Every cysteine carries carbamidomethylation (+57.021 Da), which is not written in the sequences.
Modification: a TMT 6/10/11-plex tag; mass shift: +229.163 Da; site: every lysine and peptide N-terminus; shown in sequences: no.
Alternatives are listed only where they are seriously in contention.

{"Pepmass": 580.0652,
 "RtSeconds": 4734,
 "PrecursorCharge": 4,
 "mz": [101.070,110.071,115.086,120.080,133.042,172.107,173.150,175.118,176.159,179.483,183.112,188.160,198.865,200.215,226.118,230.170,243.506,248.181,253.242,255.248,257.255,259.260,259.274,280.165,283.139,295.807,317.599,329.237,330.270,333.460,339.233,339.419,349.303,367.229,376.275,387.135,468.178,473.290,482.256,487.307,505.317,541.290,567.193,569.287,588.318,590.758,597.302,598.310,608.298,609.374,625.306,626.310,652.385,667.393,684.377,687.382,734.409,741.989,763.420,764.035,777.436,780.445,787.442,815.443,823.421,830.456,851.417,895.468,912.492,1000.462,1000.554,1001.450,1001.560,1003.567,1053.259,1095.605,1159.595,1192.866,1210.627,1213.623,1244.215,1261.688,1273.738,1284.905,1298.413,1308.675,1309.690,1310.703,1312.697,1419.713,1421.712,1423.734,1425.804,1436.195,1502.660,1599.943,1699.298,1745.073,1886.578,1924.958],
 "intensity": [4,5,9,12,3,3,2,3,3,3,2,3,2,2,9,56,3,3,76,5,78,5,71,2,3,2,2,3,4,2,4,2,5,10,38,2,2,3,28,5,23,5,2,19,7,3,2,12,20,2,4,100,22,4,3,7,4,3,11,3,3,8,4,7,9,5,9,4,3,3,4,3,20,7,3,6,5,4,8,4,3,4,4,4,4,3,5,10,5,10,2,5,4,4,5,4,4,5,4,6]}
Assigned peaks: y1 +K = 376.275, y2 +E = 505.317, y3 +F = 652.385, y4 +Q = 780.445, y5 +D = 895.468, y7^2 +DK = 684.377, b1 +H = 367.229, b2 +D = 482.256, b3 +S = 569.287, b4 +G = 626.310, b6 +PQ = 851.417, y2-H2O = 487.307, y4-NH3 = 763.420, b4-H2O = 608.298, b13-NH3 = 1924.958, a1 = 339.233, a3 = 541.290, a4 = 598.310, a6 = 823.421, int GPQ = 283.139, int DKD = 588.318, int VDKD = 687.382, int PQVDKD = 912.492, imm(Q) = 101.070, imm(H) = 110.071, imm(F) = 120.080, tag ion = 230.170
Candidate sequences:
* HDSGPQVDKDQFEK (confident, 99%)
Elemental formula: C93[13C]12H164N23[15N]3O32
Calculated monoisotopic mass: 2316.2319 Da
Explained intensity: 45%
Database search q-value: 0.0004
Protein: Omega-crystallin (MGAL_10B023521, A0A8B6GKQ4)
Position in protein: 334-347
Protein's organism: Mytilus galloprovincialis

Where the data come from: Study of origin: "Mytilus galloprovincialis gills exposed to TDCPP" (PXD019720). Taxon: Mytilus galloprovincialis. Conditions of this sample: run type: fraction series; material: gills; mixed conditions: control, solvent control (acetone) and TDCPP 10 µg/L at 7 and 28 days; extract: high pH reversed-phase peptide fraction; fraction: fraction 5. Protease used: trypsin. For these measurements the instrument was LTQ Orbitrap Elite.